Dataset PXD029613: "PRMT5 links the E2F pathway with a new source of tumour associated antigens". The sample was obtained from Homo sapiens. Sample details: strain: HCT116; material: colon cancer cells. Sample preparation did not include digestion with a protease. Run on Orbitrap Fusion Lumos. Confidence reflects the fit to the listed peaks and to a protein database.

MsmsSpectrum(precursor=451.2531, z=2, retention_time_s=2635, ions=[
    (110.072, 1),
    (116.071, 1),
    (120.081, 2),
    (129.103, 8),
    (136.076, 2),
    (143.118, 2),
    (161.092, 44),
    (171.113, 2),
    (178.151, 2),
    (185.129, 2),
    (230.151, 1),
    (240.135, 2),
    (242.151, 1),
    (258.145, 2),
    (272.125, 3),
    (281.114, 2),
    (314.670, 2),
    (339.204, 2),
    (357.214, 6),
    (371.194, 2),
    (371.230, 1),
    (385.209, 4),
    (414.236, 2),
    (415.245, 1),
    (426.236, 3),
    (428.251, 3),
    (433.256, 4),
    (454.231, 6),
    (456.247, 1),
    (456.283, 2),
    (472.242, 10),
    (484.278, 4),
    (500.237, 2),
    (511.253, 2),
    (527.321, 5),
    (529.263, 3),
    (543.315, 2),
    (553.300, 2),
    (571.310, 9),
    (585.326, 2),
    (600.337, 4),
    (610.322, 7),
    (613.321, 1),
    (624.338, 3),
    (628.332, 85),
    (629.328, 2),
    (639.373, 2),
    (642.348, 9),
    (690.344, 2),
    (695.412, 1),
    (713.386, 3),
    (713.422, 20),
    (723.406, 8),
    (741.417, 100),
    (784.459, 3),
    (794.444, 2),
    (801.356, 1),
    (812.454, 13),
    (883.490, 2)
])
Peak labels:
mz,ion
143.118,int(GL-28)
161.092,y2
171.113,int(GL)
185.129,int(LA)
230.151,a2
240.135,b2-18
242.151,int(GLA)
258.145,b2
272.125,int(DVG)
314.670,b6(2+)
339.204,b3-18
357.214,b3
371.194,int(VDVG)
385.209,int(DVGL)
454.231,b4-18
472.242,b4
543.315,a5
553.300,b5-18
571.310,b5
600.337,a6
610.322,b6-18
628.332,b6
713.422,a7
723.406,b7-18
741.417,b7
784.459,a8
794.444,b8-18
812.454,b8
Match: KEVDVGLAA
P(correct): 99%
Runners-up: none found
Modifications: none | Share of listed intensity explained: 81% | Bonds covered: 7 of 8 | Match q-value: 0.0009 | From protein: Delta(3,5)-Delta(2,4)-dienoyl-CoA isomerase, mitochondrial (ECH1, Q13011) | Position in protein: 196-204 | Order not fixed by the main ion series: K1-E2